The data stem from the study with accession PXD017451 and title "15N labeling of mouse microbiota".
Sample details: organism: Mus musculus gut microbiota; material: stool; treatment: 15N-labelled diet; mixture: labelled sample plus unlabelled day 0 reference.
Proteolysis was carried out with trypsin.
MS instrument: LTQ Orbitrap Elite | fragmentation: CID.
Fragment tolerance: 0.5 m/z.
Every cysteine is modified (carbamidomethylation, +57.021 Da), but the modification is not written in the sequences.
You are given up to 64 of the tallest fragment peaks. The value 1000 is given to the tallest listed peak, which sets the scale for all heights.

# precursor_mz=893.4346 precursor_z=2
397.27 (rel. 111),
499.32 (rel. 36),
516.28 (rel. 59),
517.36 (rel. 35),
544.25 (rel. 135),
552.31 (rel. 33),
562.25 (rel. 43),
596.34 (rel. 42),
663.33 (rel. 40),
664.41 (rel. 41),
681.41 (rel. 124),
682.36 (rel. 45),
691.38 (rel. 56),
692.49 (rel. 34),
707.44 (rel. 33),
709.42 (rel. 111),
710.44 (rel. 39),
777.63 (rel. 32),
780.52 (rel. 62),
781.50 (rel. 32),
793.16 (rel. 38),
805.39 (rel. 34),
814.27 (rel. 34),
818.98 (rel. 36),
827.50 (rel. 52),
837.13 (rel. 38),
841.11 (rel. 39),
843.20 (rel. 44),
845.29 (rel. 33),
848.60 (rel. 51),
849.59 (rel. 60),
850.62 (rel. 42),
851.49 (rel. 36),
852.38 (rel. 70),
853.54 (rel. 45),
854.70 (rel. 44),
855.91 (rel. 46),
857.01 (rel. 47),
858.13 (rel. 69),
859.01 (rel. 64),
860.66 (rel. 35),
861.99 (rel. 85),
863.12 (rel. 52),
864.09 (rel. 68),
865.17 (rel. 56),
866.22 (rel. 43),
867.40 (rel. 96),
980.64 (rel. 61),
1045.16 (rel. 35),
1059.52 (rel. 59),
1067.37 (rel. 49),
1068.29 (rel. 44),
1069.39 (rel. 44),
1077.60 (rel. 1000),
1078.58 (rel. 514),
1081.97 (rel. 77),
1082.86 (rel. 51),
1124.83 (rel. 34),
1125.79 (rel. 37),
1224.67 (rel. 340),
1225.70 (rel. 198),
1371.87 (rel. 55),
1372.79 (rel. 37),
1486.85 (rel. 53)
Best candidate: EGIDFFPLSVEFEEK [confident]
Modified residues: none | Elemental formula: C84H120N16O27 | Calculated monoisotopic mass: 1784.8509 Da | Error: +2.1 ppm | Intensity explained: 62%
Fragment assignments: 397.27 is b4-18, 544.25 is b5-18, 552.31 is y4, 562.25 is b5, 663.33 is y5-18, 664.41 is y5-17, 681.41 is y5, 682.36 is y5 13C, 691.38 is b6-18, 709.42 is b6, 710.44 is b6 13C, 780.52 is y6, 781.50 is y6 13C, 867.40 is y7, 980.64 is y8, 1077.60 is y9, 1078.58 is y9 13C, 1224.67 is y10, 1225.70 is y10 13C, 1371.87 is y11, 1372.79 is y11 13C, 1486.85 is y12